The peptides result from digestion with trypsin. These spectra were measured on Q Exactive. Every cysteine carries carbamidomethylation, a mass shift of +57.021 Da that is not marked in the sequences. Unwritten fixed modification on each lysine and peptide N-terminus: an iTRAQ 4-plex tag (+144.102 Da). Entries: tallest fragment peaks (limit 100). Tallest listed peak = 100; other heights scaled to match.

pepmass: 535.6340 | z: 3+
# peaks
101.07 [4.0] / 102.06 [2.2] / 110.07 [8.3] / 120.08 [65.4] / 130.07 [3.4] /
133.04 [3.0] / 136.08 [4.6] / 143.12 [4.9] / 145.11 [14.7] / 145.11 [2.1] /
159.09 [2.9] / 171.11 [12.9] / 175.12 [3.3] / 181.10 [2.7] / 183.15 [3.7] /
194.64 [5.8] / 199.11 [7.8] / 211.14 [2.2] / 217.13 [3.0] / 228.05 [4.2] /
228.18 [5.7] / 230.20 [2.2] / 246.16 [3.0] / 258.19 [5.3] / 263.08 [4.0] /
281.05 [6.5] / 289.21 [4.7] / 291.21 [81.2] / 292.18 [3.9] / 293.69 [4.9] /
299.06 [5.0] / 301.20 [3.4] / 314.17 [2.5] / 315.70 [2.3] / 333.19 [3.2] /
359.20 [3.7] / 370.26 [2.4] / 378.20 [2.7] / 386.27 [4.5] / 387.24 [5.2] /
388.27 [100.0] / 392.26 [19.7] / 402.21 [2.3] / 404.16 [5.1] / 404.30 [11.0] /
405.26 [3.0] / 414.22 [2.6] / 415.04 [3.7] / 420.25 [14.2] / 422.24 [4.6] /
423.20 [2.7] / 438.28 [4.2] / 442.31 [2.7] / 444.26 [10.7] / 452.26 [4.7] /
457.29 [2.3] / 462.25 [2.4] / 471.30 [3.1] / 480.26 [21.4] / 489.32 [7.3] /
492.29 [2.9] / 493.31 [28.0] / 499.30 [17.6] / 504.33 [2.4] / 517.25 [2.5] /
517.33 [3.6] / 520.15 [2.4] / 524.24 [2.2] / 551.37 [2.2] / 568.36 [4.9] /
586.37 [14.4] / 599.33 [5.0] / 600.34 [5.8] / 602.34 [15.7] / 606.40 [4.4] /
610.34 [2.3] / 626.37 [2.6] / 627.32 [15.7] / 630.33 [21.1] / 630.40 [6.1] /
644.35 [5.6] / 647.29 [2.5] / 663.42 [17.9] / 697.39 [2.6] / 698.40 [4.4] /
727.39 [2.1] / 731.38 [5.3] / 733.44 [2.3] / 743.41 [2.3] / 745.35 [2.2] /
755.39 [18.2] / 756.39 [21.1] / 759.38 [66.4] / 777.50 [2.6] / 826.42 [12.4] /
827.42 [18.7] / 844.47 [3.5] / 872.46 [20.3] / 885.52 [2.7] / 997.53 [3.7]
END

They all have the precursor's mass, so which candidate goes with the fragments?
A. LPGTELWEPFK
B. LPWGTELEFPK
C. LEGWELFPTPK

C, which is LEGWELFPTPK.

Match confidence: near certain
Peak assignments: 102.06 imm. E, 120.08 imm. F, 145.11 cleaved tag, 159.09 imm. W, 171.11 int(PT-CO), 181.10 int(PT-H2O), 194.64 y2(2+), 199.11 int(PT), 230.20 a1, 258.19 b1, 291.21 y1, 293.69 y4(2+), 370.26 y2-H2O, 387.24 b2, 388.27 y2, 444.26 b3, 471.30 y3-H2O, 489.32 y3, 568.36 y4-H2O, 586.37 y4, 602.34 a4, 630.33 b4, 731.38 a5, 733.44 y5, 759.38 b5, 844.47 a6, 872.46 b6